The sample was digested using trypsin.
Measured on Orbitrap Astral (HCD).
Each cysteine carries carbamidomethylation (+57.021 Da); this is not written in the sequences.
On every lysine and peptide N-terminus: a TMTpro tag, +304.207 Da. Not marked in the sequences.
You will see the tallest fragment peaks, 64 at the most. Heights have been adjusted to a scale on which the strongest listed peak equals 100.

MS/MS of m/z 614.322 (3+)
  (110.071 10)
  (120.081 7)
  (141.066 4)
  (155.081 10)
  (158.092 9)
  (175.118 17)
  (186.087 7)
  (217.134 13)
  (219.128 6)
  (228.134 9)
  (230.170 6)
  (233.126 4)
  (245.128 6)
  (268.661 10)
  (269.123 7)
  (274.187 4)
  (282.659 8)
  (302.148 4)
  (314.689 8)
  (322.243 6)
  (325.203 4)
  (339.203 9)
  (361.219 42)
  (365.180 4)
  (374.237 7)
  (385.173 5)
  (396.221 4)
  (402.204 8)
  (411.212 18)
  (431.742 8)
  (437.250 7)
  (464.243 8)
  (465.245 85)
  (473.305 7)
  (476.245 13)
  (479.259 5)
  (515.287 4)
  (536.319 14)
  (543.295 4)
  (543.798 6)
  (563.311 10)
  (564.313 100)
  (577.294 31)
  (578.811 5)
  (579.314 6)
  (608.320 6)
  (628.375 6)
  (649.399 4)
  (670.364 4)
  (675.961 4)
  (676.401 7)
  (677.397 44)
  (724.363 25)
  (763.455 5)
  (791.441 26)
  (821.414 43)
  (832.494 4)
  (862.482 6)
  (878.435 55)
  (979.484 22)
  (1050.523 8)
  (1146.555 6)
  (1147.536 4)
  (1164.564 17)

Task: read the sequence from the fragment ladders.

The precursor ion at m/z 614.322 carries charge 3+, so its neutral mass is 1839.944 Da.

y ladder, starting at 19.018 for water plus a proton, read from the C-terminus:
y1 175.118: +156.100 = R
y2 274.187: +99.069 = V
y3 361.219: +87.032 = S
y4 476.245: +115.026 = D
y5 577.294: +101.049 = T
y6 724.363: +147.069 = F
y7 821.414: +97.051 = P
y8 878.435: +57.021 = G
y9 979.484: +101.049 = T
y10 1050.523: +71.039 = A
y11 1164.564: +114.041 = N
End of the y ladder to MH+: 676.39 = an open gap

b ladder, read from the N-terminal end, beginning with a proton (1.007):
b1 465.245: +464.238 = C(+57.02) with the terminal +304.21
b2 564.313: +99.068 = V
b3 677.397: +113.084 = L/I
b4 791.441: +114.044 = N
b5 862.482: +71.041 = A

We match the spectrum to CVINATGPFTDSVR, calculated mass 1839.947 Da. The mass differences alone cannot distinguish L from I.

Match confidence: very strong
Peak identities:
120.081 → F immonium
155.081 → internal GP
158.092 → y1-NH3
175.118 → y1
186.087 → internal NA
217.134 → internal PF-CO
228.134 → internal IN
245.128 → internal PF
274.187 → y2
302.148 → internal GPF
361.219 → y3
402.204 → y7-H2O^2+
411.212 → y7^2+
437.250 → a1
465.245 → b1
476.245 → y4
536.319 → a2
564.313 → b2
577.294 → y5
608.320 → prec-H2O^3+
649.399 → a3
677.397 → b3
724.363 → y6
791.441 → b4
821.414 → y7
862.482 → b5
878.435 → y8
979.484 → y9
1050.523 → y10
1146.555 → y11-H2O
1147.536 → y11-NH3
1164.564 → y11